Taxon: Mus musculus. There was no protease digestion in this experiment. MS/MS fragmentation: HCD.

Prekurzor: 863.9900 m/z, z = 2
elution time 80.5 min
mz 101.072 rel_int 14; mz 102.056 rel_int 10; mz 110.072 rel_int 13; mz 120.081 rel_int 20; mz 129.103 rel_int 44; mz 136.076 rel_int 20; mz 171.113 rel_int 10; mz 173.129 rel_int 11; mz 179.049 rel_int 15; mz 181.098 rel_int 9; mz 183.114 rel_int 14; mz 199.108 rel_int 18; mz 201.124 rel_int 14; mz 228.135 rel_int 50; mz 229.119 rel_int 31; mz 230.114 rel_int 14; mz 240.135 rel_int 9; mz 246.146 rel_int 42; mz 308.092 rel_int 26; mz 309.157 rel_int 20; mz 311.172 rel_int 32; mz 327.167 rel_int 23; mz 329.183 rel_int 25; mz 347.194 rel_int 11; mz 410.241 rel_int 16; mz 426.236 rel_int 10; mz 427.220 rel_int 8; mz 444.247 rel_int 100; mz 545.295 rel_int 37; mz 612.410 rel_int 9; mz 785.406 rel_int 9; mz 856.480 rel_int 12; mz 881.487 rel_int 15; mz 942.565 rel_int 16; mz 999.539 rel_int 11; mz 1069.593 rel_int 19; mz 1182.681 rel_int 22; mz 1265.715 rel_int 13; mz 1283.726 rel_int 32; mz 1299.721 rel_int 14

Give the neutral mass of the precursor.
A neutral mass of 1725.965 Da follows from (m/z − 1.00728) × 2.

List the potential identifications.
AGVTVDELGKVLTPTQV
Estimated confidence: very high, 99%
Next best: -

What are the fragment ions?
y2 +QV	246.146
y3 +T	347.194
y4 +P	444.247
y5 +T	545.295
y9	942.565
y12 +DEL	1299.721
b3 +AGV	228.135
b4 +T	329.183
b8	785.406
b11 +GKV	1069.593
b12 +L	1182.681
b13 +T	1283.726
y2-NH3	229.119
y4-H2O	426.236
y4-NH3	427.220
b4-H2O	311.172
b5-H2O	410.241
b13-H2O	1265.715
a2	101.072
internal LG	171.113
internal VT-CO	173.129
internal TP-H2O	181.098
internal VT-H2O	183.114
internal TP	199.108
internal VT	201.124
internal TQ	230.114
internal PTQ-H2O	309.157
internal PTQ	327.167
imm(E)	102.056

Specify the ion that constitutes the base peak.
m/z 444.247 is due to y4, that is, the last 4 residues (PTQV), charge 1+.

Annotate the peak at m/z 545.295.
What appears at m/z 545.295 is y5, namely the last 5 residues (TPTQV), charge 1+.

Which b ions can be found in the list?
b3, b4, b8, b11, b12 and b13.

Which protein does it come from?
Phosphatidylethanolamine-binding protein 1 (Pebp1, P70296), residues 30 to 46.